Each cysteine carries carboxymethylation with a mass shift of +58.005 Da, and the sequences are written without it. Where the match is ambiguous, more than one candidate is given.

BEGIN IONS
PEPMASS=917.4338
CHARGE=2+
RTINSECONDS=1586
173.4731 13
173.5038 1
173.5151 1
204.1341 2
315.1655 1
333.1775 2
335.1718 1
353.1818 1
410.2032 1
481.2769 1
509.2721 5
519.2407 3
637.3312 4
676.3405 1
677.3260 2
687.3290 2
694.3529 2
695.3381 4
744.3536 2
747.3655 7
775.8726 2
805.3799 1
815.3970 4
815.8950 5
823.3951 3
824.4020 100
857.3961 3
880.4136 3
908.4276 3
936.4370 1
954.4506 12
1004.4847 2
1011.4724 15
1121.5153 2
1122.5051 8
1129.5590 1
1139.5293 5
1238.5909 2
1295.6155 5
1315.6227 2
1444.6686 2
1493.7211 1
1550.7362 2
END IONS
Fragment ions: y2 +GK = 204.1341, y3 +E = 333.1775, y5 +GE = 519.2407, y7 +PA = 687.3290, y8 +G = 744.3536, y9 +P(ox) = 857.3961, y10 +P = 954.4506, y11 +G = 1011.4724, y12 +Q = 1139.5293, y13 +V = 1238.5909, y14 +G = 1295.6155, y16 +PT = 1493.7211, y16(2+) = 747.3655, y17 +G = 1550.7362, y17(2+) = 775.8726, y18(2+) +P = 824.4020, b8 = 695.3381, b9 +Q = 823.3951, b10 +G = 880.4136, b15 = 1315.6227, y3-H2O = 315.1655, y10-H2O = 936.4370, y12-H2O = 1121.5153, y12-NH3 = 1122.5051, y18-H2O(2+) = 815.3970, y18-NH3(2+) = 815.8950, b8-H2O = 677.3260, b9-H2O = 805.3799, parent-H2O(2+) = 908.4276, int PGPT = 353.1818, int PGPTG = 410.2032, int PGPTGV = 509.2721
Candidate sequences:
- GEPGPTGVQGPP(ox)GPAGEEGK [fairly confident]
Mods: oxidation on P12 | Formula: C77H120N22O30 | Monoisotopic mass: 1832.8541 Da | Mass error: -0.6 ppm | Intensity explained: 87% | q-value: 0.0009

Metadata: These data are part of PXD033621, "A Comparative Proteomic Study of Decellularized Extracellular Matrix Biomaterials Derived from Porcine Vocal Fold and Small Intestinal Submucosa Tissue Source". The biological material was derived from Sus scrofa. Sample conditions: material: vocal fold; treatment: native (not decellularized). Proteins were digested with trypsin. Measured on Orbitrap Fusion.